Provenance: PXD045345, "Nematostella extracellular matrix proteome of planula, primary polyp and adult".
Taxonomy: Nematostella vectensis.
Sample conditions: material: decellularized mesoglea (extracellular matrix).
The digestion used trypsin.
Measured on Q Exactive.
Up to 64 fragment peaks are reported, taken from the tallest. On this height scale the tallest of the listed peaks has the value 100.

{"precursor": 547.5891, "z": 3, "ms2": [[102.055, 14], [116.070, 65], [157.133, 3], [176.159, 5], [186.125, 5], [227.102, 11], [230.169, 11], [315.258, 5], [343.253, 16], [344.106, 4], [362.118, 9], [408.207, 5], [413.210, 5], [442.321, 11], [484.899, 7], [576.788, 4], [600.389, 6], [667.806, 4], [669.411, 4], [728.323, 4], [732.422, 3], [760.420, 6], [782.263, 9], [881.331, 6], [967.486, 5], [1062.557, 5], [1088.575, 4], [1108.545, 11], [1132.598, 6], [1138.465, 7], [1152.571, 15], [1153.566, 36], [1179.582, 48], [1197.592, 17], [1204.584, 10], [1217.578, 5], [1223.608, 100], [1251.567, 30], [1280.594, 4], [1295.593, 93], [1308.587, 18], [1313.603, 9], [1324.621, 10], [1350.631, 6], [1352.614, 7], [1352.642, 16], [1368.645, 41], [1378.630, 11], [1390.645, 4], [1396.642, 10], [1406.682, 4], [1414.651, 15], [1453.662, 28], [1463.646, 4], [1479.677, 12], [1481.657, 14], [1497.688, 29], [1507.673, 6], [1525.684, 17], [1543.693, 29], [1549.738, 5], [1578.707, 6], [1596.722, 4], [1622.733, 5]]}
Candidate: [TMT6plex]-LVTGC[Carbamidomethyl]VPWDTEP plus a calcium ion in place of two protons (+37.947 Da), site not determined (confidence 0.90)
Protein match: Laminin subunit beta-1 (NEMVEDRAFT_v1g187372, A7S9X8)
Fragment assignments: y1 116.070 | y6 782.263 | y7 881.331 | b1 343.253 | b2 442.321 | b4 600.389 | b5 760.420 | b9 1295.593 | b10 1396.642 | b11 1525.684 | y2-H2O 227.102 | b10-H2O 1378.630 | b11-H2O 1507.673 | a1 315.258 | a5 732.422 | a10 1368.645 | a11 1497.688 | E immonium 102.055 | cleaved tag 230.169